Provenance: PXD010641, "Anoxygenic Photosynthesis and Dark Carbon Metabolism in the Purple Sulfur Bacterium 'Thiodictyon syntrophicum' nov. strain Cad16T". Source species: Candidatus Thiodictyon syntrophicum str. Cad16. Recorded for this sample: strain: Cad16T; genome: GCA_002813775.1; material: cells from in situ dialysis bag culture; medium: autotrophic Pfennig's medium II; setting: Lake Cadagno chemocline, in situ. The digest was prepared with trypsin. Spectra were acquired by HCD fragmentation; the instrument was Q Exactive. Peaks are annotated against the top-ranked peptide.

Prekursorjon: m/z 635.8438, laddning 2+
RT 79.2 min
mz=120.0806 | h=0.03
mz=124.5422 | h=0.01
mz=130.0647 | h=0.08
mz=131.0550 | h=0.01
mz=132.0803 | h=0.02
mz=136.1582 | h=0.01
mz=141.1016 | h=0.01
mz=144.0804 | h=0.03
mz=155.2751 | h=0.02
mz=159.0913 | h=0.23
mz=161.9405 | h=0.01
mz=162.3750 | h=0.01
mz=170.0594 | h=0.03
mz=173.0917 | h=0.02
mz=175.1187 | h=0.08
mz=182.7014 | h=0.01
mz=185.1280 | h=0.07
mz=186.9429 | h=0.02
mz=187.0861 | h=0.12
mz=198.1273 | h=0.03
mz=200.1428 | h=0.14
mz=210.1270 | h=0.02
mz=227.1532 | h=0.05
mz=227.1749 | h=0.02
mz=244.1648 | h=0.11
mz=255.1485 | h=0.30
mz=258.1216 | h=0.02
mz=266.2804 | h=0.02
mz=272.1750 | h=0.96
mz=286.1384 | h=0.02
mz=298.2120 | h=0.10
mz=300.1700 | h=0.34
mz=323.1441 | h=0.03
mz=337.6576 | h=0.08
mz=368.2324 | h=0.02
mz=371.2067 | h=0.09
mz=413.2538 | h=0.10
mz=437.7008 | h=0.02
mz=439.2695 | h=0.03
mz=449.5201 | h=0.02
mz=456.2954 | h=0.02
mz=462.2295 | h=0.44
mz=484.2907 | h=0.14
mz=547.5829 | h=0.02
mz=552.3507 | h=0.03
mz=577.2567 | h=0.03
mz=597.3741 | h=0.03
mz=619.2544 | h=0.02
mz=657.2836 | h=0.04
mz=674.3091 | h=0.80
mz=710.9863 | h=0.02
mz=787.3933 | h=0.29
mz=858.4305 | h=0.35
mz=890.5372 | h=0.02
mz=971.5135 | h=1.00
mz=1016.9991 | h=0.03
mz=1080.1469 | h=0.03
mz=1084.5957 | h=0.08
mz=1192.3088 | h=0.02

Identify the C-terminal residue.
The residue is arginine (R).

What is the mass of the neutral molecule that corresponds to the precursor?
Using (m/z − 1.00728) × 2, the mass is 1269.673 Da.

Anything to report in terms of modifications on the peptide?
Nope.

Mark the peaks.
175.1187 (y(1)); 462.2295 (y(4)); 577.2567 (y(5)); 674.3091 (y(6)); 337.6576 (y(6)^2); 787.3933 (y(7)); 858.4305 (y(8)); 971.5135 (y(9)); 1084.5957 (y(10)); 300.1700 (b(2)); 413.2538 (b(3)); 484.2907 (b(4)); 597.3741 (b(5)); 657.2836 (y(6)-NH3); 272.1750 (a(2)); 456.2954 (a(4)); 185.1280 (int LA); 227.1749 (int IL); 298.2120 (int ILA); 159.0913 (immonium W)

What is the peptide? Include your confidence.
WILALPDGTER, 99%

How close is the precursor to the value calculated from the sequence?
The mass error is +1.0 ppm, as the calculated m/z is 635.8431.

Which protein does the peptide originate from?
K(+)-insensitive pyrophosphate-energized proton pump (hppA, A0A2K8U2T9), residues 26 to 36.

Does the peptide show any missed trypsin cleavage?
No, none.

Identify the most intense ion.
m/z 971.5135 is y(9): the last 9 residues (LALPDGTER), charge 1+.